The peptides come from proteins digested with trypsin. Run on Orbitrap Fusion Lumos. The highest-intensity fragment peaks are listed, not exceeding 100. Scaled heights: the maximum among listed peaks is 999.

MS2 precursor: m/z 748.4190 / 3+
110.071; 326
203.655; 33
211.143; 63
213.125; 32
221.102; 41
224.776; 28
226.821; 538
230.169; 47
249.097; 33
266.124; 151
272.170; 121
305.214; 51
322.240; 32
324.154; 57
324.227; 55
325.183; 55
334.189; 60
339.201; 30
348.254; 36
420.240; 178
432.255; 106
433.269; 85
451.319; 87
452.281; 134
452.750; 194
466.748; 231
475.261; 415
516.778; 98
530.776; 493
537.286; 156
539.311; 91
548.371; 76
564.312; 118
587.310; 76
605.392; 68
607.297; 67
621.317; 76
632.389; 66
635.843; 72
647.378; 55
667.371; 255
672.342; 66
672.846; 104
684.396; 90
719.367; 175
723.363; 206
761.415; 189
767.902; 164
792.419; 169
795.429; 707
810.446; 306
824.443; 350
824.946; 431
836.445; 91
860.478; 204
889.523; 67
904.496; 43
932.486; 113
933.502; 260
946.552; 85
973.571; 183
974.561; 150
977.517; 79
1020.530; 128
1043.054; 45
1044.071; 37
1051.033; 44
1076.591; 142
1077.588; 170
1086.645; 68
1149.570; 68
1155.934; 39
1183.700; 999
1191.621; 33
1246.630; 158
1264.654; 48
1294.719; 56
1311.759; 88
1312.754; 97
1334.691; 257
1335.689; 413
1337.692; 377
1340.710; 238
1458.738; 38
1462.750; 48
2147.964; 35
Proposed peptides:
  (+304.21)-FSQQHQPLLVSLESLGR: 99%
Elemental formula: C94[13C]7H164N26[15N]2O29; Calculated mass: 2242.2395 Da; Precursor mass error: -1.9 ppm; Explained intensity: 36%; Bond coverage: 11 of 16; Residues whose order the peaks leave open: S11-E13, S14-R17
Assigned peaks:
| m/z | ion |
|---|---|
| 432.255 | y4 |
| 761.415 | y7 +SLE |
| 860.478 | y8 +V |
| 973.571 | y9 +L |
| 1086.645 | y10 +L |
| 1183.700 | y11 +P |
| 1311.759 | y12 +Q |
| 452.281 | b1 +(+304.21)-F |
| 539.311 | b2 +S |
| 667.371 | b3 +Q |
| 795.429 | b4 +Q |
| 932.486 | b5 +H |
| 466.748 | b5²⁺ |
| 530.776 | b6²⁺ +Q |
| 635.843 | b8²⁺ +PL |
| 647.378 | y12-H2O²⁺ |
| 904.496 | a5 |
| 324.227 | internal PLL |
| 339.201 | internal QPL |
| 110.071 | immonium H |
| 305.214 | tag ion |
| 1312.754 | y12+i |
Probably co-isolated: (+304.21)-GAMLDVFNREPLPPESPLWQHPR, 4+, precursor 748.39. Ions: y2 272.170, b2 433.269, y4 537.286, b3 564.312, y5 723.363, b5 792.419, y6 836.445, y7 933.502, y8 1020.530, y9 1149.570, y10 1246.630